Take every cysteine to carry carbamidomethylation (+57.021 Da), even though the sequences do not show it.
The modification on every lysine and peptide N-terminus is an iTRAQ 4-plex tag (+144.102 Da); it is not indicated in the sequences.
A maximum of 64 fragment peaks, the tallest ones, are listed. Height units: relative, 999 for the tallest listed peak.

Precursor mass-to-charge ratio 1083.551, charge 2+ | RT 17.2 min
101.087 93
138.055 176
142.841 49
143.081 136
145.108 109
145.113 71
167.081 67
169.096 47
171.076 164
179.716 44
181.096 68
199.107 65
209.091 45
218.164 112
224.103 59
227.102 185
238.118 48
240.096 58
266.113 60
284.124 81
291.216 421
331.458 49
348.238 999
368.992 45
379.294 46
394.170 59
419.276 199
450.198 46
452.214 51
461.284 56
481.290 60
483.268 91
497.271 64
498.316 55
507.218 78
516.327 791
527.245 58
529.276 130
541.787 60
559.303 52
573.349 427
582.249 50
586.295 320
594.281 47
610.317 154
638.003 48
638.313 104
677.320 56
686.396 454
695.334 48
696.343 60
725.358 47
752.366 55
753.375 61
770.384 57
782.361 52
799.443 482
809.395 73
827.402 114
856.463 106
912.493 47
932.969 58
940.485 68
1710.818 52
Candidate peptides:
1) TGP(ox)P(ox)GPSGISGP(ox)P(ox)GP(ox)P(ox)GPAGK - 0.70
2) anything else - 0.30
Fragment assignments:
348.238 y2
516.327 y4
799.443 y7
686.396 y6
573.349 y5
291.216 y1
586.295 b5
419.276 y3
227.102 int(P(ox)P(ox))
171.076 int(GP(ox))
143.081 int(GP(ox)-CO)
529.276 b4
827.402 b8
218.164 a1
145.108 cleaved tag
856.463 y8
284.124 int(GP(ox)P(ox))
809.395 b8-H2O
940.485 b9
199.107 int(P(ox)P(ox)-CO)
541.787 y10^2
770.384 b7
498.316 y4-H2O
752.366 b7-H2O
452.214 int(P(ox)P(ox)GPA)
912.493 a9
169.096 int(PA)

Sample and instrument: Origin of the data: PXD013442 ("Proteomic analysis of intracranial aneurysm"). The specimen is from Homo sapiens. Recorded for this sample: material: brain vessel tissue; groups in itraq mix: control and three intracranial aneurysm subgroups (pooled). The peptides result from digestion with trypsin. Instrument used: LTQ Orbitrap. Fragmentation used: HCD.